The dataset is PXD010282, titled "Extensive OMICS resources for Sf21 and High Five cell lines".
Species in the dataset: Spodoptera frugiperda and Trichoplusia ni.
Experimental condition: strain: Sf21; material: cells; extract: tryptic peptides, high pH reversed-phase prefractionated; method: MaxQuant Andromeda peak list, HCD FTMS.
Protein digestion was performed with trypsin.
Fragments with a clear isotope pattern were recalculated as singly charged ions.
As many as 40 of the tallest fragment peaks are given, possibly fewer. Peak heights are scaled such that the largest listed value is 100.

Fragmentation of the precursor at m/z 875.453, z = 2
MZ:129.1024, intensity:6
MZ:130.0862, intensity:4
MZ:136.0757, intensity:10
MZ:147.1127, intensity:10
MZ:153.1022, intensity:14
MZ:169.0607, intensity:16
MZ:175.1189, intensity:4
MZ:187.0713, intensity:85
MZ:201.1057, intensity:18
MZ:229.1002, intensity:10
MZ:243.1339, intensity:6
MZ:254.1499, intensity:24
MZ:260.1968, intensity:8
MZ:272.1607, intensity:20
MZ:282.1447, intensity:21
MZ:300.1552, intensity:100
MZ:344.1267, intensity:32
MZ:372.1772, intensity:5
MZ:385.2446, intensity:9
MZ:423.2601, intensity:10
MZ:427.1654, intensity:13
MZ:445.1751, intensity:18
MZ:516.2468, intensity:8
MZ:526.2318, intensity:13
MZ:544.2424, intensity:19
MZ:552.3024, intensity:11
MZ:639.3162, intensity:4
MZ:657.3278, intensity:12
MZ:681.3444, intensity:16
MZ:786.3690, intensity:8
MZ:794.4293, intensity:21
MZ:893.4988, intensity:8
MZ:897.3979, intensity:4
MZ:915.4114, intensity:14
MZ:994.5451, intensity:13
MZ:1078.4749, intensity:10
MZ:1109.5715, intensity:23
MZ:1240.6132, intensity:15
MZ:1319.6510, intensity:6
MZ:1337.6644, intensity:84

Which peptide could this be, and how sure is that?
EGLLPMDTVIEEYLK, confident

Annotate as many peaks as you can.
129.1024 y1-H2O+ | 130.0862 y1-NH3+ | 136.0757 Imm-Y | 147.1127 y1+ | 169.0607 b2-H2O+ | 187.0713 b2+ | 201.1057 internal PM-CO | 229.1002 internal PM | 243.1339 internal IE | 260.1968 y2+ | 272.1607 a3+ | 282.1447 b3-H2O+ | 300.1552 b3+ | 344.1267 internal PMD | 372.1772 internal IEE | 423.2601 y3+ | 445.1751 internal PMDT | 544.2424 internal PMDTV | 552.3024 y4+ | 657.3278 internal PMDTVI | 681.3444 y5+ | 794.4293 y6+ | 893.4988 y7+ | 994.5451 y8+ | 1109.5715 y9+ | 1240.6132 y10+ | 1319.6510 y11-H2O+ | 1337.6644 y11+

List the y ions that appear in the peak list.
y1, y2, y3, y4, y5, y6, y7, y8, y9, y10 and y11.

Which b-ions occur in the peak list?
b2 and b3.